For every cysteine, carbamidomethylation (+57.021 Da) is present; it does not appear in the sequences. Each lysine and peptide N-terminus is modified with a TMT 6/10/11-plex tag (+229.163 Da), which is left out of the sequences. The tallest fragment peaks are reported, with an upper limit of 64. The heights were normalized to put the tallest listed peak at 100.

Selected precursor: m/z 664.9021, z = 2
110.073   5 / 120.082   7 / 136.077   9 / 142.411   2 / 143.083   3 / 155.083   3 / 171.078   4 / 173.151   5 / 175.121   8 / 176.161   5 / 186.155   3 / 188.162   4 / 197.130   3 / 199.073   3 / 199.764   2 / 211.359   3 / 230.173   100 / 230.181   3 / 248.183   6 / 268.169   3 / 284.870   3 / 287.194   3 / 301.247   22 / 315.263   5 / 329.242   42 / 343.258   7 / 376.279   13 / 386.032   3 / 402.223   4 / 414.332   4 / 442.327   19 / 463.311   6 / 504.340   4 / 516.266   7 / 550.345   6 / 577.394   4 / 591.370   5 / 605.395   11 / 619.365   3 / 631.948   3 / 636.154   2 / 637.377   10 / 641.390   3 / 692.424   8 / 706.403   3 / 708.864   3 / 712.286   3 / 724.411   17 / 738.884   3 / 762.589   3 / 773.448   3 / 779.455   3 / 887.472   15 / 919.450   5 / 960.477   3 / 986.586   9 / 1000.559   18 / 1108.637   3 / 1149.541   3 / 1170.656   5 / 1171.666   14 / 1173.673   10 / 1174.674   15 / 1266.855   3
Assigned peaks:
376.279,y1
463.311,y2
550.345,y3
637.377,y4
724.411,y5
887.472,y6
1000.559,y7
329.242,b1
442.327,b2
605.395,b3
692.424,b4
779.455,b5
619.365,y4-H2O
706.403,y5-H2O
301.247,a1
414.332,a2
577.394,a3
136.077,immonium Y
230.173,intact tag
Plausible peptides:
- VLYSSSSK (0.99)
Calculated mass: 1327.7753 Da
Precursor mass error: +10.8 ppm
Matched intensity: 60%
Bonds covered: 7 of 7
Precursor neutral mass: 1327.790 Da
Cleavage: one end was not made by the enzyme

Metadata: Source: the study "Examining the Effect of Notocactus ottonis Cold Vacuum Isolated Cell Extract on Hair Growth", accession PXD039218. Sample details: organism: Mus musculus; material: skin; treatment: vehicle (propylene glycol, ethanol, water); time: 1 week; fraction: 4. Proteins were cut into peptides with trypsin. Setup: Q Exactive, HCD.